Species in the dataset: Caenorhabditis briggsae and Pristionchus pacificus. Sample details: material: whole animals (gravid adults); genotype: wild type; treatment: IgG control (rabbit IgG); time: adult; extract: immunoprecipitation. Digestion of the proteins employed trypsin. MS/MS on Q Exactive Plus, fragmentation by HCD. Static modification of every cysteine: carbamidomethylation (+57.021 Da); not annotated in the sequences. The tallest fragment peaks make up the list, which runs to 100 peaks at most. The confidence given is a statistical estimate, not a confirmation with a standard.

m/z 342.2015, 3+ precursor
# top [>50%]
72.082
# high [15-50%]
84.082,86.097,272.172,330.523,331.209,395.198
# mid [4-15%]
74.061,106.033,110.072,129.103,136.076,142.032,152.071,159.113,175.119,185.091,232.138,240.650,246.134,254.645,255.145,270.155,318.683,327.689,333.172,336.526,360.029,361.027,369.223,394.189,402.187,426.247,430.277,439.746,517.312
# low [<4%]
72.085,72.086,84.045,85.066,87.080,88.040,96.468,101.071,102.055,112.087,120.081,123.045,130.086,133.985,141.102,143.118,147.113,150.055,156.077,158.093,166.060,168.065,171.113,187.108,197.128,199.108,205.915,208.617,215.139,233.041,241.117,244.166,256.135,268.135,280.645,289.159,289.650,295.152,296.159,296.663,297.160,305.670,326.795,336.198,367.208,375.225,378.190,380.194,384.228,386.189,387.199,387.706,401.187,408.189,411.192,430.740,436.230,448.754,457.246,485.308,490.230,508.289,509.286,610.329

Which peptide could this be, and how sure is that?
1) KEIHSVVGR	very high

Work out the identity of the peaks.
72.082: immonium V, 84.045: immonium E-H2O, 84.082: immonium K-NH3, 86.097: immonium L/I, 102.055: immonium E, 110.072: immonium H, 112.087: immonium R-NH3, 158.093: y1-NH3+, 159.113: int SV-CO, 175.119: y1+, 187.108: int SV, 232.138: y2+, 241.117: b2-NH3+, 246.134: b4-NH3++, 254.645: b4++, 289.159: b5-H2O++, 289.650: b5-NH3++, 318.683: y6-H2O++, 327.689: y6++, 331.209: y3+, 336.198: precursor-H2O+++, 336.526: precursor-NH3+++, 375.225: y7-H2O++, 380.194: int EIH, 384.228: y7++, 430.277: y4+, 439.746: y8-H2O++, 448.754: y8++, 508.289: b4+, 517.312: y5+

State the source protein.
Dehydrogenase (WBGene00105025, A0A2A6C345, Pristionchus pacificus), residues 293 to 301.

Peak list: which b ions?
b4.